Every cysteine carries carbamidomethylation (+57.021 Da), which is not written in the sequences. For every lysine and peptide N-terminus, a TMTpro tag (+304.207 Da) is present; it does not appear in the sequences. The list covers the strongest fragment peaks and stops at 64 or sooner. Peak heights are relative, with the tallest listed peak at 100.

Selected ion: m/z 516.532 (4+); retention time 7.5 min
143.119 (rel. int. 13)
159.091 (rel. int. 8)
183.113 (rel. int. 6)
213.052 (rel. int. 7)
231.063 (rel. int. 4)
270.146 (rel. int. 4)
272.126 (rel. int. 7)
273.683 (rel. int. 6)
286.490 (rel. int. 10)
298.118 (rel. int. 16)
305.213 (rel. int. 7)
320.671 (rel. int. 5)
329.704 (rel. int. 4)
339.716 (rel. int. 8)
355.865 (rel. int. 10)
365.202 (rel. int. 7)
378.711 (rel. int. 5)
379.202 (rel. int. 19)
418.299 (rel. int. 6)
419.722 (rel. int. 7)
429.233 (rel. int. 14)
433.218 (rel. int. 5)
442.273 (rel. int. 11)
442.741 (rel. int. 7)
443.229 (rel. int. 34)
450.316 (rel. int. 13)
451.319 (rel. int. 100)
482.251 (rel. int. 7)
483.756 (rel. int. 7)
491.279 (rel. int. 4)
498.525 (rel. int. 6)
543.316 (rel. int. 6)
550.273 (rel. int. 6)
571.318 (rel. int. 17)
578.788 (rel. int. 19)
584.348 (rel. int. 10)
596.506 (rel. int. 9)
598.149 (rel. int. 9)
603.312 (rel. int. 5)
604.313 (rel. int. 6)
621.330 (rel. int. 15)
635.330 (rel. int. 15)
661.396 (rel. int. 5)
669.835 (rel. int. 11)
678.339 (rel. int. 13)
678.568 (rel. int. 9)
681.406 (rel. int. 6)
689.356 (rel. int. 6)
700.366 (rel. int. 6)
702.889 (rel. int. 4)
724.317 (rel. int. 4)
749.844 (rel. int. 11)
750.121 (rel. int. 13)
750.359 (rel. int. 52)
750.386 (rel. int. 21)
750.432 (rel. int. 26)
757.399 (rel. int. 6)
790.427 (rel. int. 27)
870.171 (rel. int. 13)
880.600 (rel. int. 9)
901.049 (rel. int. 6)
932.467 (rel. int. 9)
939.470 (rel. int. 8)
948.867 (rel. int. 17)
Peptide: HEWQVN(deam)GLDDIK
Reliability: 0.95
Theoretical neutral mass: 2062.0981 Da
Intensity explained: 40%
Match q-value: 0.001
Species: Homo sapiens
Precursor neutral mass: 2062.099 Da
Stretches of unproven order: V5-N6
Fragment matches: 451.319: y1; 442.273: b1; 571.318: b2; 757.399: b3; 379.202: b3(2+); 443.229: b4(2+); 550.273: b6(2+); 578.788: b7(2+); 635.330: b8(2+); 750.359: b10(2+); 483.756: b5-H2O(2+); 543.316: a2; 159.091: W immonium; 305.213: cleaved tag

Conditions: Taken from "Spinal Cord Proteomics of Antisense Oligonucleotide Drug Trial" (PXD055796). organism=Homo sapiens. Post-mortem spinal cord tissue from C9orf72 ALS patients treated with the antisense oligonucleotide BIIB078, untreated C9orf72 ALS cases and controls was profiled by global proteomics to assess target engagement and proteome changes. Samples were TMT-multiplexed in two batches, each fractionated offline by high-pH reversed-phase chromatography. Sample conditions: run type: fraction series; material: spinal cord tissue; extract: high-pH reversed-phase peptide fraction; fraction: 62. The sample was digested using trypsin. Spectra were recorded on Orbitrap Astral using HCD fragmentation.